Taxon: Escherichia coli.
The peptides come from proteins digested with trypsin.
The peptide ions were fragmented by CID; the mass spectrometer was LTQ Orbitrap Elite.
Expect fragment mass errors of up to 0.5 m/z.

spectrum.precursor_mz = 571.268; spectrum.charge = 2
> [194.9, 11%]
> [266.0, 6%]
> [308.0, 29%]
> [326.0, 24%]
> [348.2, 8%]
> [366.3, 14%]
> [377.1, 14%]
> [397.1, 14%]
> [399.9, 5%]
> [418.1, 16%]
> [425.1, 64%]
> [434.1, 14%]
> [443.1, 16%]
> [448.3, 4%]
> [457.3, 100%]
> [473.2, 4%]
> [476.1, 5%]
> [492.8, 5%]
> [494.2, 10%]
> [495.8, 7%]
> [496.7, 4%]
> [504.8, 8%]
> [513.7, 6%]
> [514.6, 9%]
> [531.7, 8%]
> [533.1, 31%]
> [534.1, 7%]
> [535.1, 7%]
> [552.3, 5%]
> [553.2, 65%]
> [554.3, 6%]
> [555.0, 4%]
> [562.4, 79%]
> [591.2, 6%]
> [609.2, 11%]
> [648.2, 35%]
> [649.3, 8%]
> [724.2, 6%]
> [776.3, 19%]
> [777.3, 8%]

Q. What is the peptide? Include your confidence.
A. LDHKDDRQD
Assignment confidence: confident, 99%
Other contenders: none close

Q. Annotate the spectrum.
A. 348.2 is b3-H2O | 366.3 is b3 | 418.1 is y3 | 457.3 is y7++ | 476.1 is b4-H2O | 494.2 is b4 | 504.8 is b8++ | 514.6 is y8++ | 533.1 is y4 | 534.1 is y4 13C | 562.4 is precursor-H2O++ | 591.2 is b5-H2O | 609.2 is b5 | 648.2 is y5 | 649.3 is y5 13C | 724.2 is b6 | 776.3 is y6 | 777.3 is y6 13C

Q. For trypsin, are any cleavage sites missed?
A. 2 missed, following K4 and R7.

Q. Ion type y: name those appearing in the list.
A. y3, y4, y5, y6, y7 and y8.